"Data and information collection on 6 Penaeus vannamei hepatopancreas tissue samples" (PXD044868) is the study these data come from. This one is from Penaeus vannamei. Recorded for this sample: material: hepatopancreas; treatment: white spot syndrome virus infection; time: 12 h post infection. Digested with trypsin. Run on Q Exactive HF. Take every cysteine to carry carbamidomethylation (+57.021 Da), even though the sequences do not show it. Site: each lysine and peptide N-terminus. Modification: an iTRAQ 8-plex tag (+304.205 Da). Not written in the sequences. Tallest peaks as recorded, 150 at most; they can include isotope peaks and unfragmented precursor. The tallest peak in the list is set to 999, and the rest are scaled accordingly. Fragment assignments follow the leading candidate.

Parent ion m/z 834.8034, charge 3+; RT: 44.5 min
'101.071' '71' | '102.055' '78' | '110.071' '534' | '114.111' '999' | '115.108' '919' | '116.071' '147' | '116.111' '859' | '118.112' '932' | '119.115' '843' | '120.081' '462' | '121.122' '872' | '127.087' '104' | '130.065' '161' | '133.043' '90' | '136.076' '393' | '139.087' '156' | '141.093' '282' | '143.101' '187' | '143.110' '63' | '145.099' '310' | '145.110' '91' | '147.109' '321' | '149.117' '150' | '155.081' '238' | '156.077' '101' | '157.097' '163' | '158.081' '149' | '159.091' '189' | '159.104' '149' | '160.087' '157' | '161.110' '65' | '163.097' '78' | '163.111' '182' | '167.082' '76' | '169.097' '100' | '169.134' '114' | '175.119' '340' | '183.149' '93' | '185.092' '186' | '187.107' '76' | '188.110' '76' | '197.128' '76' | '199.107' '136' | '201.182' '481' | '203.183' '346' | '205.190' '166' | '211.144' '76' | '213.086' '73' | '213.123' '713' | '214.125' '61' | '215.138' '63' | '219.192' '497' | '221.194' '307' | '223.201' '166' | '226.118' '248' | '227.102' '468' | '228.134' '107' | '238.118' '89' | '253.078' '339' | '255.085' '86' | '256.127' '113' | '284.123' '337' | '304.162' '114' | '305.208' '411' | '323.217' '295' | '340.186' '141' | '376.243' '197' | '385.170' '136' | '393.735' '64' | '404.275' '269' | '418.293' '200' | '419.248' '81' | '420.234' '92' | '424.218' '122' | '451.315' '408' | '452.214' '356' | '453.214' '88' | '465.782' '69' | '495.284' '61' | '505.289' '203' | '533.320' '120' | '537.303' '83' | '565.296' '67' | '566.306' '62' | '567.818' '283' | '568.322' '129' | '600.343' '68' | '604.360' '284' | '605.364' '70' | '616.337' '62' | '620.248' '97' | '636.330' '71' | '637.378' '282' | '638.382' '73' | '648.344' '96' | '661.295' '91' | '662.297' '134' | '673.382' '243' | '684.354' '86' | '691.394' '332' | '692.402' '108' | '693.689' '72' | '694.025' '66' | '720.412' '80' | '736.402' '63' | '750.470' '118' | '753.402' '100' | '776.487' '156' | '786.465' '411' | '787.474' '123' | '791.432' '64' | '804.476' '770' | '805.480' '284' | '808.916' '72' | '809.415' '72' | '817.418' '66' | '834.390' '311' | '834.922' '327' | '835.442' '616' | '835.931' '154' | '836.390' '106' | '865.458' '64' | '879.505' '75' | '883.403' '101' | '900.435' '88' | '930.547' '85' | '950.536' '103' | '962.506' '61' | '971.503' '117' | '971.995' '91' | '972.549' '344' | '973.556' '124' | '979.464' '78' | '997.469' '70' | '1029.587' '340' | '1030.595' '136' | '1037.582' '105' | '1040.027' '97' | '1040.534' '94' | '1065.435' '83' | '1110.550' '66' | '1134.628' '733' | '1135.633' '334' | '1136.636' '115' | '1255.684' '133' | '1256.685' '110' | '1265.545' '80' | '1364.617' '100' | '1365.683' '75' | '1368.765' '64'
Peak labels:
ion	m/z
imm(E)	102.055
reporter	114.111
reporter	115.108
reporter	116.111
reporter	118.112
reporter	119.115
reporter	121.122
int PAG	226.118
int PSA-18	238.118
int PSA	256.127
int GPE	284.123
int PEL	340.186
b1	376.243
int PSAE	385.170
int PAGPE	452.214
int PAGPE isotope	453.214
b2	505.289
int PAGPEL	565.296
y8^2+	567.818
y8^2+ isotope	568.322
b3	604.360
b3 isotope	605.364
y3	637.378
y3 isotope	638.382
b4-18	673.382
b4	691.394
b4 isotope	692.402
y4	750.470
b5-18	786.465
b5-18 isotope	787.474
b5	804.476
b5 isotope	805.480
y5	879.505
y6	950.536
b7	972.549
b7 isotope	973.556
b8	1029.587
b8 isotope	1030.595
y7	1037.582
y8	1134.628
y8 isotope	1135.633
y8 2nd isotope	1136.636
b10	1255.684
b10 isotope	1256.685
b11	1368.765
Proposed sequence: AEVSLPAGPELPSAEIKGE (confident, 99%)
Elemental formula: C97[13C]14H184N26[15N]2O36
Mass error: +1.8 ppm
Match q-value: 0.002
Observed mass: 2501.388 Da
Order not shown by the fragments: P6-A7, P9-E10, K17-E19